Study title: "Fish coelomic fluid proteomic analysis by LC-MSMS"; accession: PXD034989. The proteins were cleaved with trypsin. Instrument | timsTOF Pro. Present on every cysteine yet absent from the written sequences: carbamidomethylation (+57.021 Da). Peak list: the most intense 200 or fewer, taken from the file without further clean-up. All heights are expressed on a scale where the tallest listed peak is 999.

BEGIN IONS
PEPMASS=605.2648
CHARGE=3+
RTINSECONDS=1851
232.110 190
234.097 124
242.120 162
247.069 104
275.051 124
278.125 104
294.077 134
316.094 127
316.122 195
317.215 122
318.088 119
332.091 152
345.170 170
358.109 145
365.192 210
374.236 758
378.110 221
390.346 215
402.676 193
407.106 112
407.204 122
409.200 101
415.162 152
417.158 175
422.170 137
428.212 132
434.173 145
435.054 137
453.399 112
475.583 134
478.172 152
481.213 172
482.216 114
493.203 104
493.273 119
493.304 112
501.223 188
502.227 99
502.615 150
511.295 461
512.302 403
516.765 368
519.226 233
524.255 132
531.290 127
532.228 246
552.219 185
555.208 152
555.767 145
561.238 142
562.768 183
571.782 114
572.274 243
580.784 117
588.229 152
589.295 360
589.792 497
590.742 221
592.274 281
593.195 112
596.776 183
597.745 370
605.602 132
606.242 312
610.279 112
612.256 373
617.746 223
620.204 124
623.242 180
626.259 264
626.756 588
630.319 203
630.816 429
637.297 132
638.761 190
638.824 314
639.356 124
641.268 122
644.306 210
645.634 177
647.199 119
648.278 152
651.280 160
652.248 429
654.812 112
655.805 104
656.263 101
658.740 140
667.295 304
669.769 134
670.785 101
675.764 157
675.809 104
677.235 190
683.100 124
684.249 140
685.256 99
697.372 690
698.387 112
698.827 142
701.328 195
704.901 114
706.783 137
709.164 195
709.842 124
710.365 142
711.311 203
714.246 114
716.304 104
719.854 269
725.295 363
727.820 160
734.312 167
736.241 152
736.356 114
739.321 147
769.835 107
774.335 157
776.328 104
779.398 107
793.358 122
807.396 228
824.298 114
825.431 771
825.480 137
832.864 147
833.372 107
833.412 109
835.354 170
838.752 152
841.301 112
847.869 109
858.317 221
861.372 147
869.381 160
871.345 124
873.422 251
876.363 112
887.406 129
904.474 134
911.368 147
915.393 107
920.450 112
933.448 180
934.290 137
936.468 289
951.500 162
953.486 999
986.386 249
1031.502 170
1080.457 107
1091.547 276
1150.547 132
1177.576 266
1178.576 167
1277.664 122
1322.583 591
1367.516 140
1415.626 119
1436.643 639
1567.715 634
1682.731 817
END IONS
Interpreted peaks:
247.069 → b2
317.215 → y3
365.192 → int. HGVA
374.236 → y4
378.110 → b3
478.172 → int. MCVS
481.213 → int. SHQQ
482.216 → int. SHQQ isotope
511.295 → y5
580.784 → y10-17^2+
589.295 → y10^2+
589.792 → y10^2+ isotope
638.824 → y11^2+
652.248 → b10^2+
697.372 → y6
825.431 → y7
832.864 → y14-18^2+
833.372 → y14-18^2+ isotope
936.468 → y8-17
953.486 → y8
1177.576 → y10
1178.576 → y10 isotope
1567.715 → y13
1682.731 → y14
First choice: MDMCVSHQQWHGVAK
Estimated probability: 99%
Elemental formula: C76H116N24O22S3 | Precursor error: -7.3 ppm | Matched intensity: 27% | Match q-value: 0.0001 | Residues the ladder does not order: S6-H7, V13-K15